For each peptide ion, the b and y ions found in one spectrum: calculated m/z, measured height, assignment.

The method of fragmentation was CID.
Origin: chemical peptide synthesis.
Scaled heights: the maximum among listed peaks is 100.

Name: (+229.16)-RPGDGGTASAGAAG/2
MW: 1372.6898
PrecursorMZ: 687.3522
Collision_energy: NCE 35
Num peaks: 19
386.271 7 b1
433.204 1 y6
471.254 3 b8²⁺
514.770 6 b9²⁺
540.346 2 b3
550.288 5 b10²⁺
578.799 29 b11²⁺
605.289 3 y8
614.318 63 b12²⁺
649.836 49 b13²⁺
655.372 100 b4
662.310 1 y9
719.332 11 y10
941.500 2 b8
988.433 7 y13
1028.532 2 b9
1099.569 2 b10
1156.591 1 b11
1227.628 1 b12

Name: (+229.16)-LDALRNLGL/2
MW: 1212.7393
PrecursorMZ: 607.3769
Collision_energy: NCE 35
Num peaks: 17
302.207 1 y3
343.254 8 b1
378.740 2 y7²⁺
399.755 20 b5²⁺
416.250 1 y4
456.777 30 b6²⁺
458.281 89 b2
513.319 15 b7²⁺
529.318 14 b3
541.830 52 b8²⁺
572.352 4 y5
642.402 20 b4
685.436 5 y6
756.473 100 y7
798.503 3 b5
871.500 29 y8
912.546 2 b6

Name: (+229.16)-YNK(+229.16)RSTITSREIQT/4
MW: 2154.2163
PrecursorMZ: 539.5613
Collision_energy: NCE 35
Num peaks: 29
340.883 15 b4³⁺
361.208 3 y3
369.894 3 b5³⁺
393.234 2 b1
403.577 5 b6³⁺
417.719 8 y7²⁺
432.771 8 b3²⁺
441.271 8 b7³⁺
474.261 3 y8²⁺
474.954 3 b8³⁺
490.251 5 y4
507.276 3 b2
524.785 100 y9²⁺
550.323 20 y12³⁺
555.998 5 b10³⁺
588.337 5 y13³⁺
599.012 8 b11³⁺
604.861 2 b6²⁺
636.707 25 b12³⁺
646.352 10 y5
661.403 12 b7²⁺
679.393 10 b13³⁺
733.384 5 y6
755.443 2 b9²⁺
824.981 3 y12²⁺
834.432 7 y7
947.516 3 y8
1048.563 2 y9
1135.595 2 y10

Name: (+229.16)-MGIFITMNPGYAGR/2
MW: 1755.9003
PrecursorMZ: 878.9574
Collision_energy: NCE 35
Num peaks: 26
303.178 2 y3
361.211 29 b1
418.232 48 b2
433.203 2 y8²⁺
466.241 3 y4
483.727 1 y9²⁺
523.262 11 y5
531.316 65 b3
620.315 55 y6
678.385 80 b4
698.856 5 y13²⁺
734.358 29 y7
791.469 58 b5
892.516 27 b6
966.446 77 y9
1023.557 21 b7
1079.530 52 y10
1137.600 71 b8
1226.599 100 y11
1234.653 3 b9
1291.674 7 b10
1339.683 12 y12
1396.704 49 y13
1454.737 3 b11
1525.774 3 b12
1582.796 7 b13